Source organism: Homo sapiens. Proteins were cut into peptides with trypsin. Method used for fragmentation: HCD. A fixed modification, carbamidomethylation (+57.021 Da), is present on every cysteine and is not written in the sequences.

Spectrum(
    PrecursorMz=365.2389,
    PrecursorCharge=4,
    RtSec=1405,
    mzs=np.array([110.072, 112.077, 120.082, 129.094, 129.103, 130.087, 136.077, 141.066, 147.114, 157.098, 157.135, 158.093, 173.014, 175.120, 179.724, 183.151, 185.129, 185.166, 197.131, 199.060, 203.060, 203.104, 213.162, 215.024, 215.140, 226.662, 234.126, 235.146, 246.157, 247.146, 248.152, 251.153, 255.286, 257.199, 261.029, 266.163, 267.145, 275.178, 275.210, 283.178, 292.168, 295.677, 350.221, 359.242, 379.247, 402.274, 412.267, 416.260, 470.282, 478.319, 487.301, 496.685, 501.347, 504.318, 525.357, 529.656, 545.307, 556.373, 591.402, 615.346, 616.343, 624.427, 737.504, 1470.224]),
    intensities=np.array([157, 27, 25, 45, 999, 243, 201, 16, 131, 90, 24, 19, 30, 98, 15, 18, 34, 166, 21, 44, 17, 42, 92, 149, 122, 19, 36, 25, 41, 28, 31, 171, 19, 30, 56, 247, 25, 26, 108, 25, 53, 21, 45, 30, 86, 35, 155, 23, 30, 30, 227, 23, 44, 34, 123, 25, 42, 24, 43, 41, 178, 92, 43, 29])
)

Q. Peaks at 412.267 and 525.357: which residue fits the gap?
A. It works out to 113.090, which fits leucine or isoleucine (L/I) (residue mass 113.084).

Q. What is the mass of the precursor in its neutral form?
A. 1456.926 Da. Working: subtract the proton mass 1.00728 from the m/z, then multiply by 4.

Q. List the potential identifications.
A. TTKVYKLVIHKK
Conf.: 99%

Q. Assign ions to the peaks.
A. 129.103 is y1-18; 130.087 is y1-17; 136.077 is immonium Y; 110.072 is immonium H; 412.267 is y3; 147.114 is y1; 525.357 is y4; 275.210 is y2; 624.427 is y5; 157.098 is b3-18^2+; 379.247 is internal IHK; 350.221 is internal VIH; 737.504 is y6; 203.104 is b2; 504.318 is internal VYKL; 257.199 is y2-18; 478.319 is internal VIHK

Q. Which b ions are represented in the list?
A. b2.

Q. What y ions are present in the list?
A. y1, y2, y3, y4, y5 and y6.

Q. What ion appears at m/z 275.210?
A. The peak at m/z 275.210 belongs to y2, i.e. the last 2 residues (KK), charge 1+.

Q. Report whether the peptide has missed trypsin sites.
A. 3, namely after K3, K6 and K11.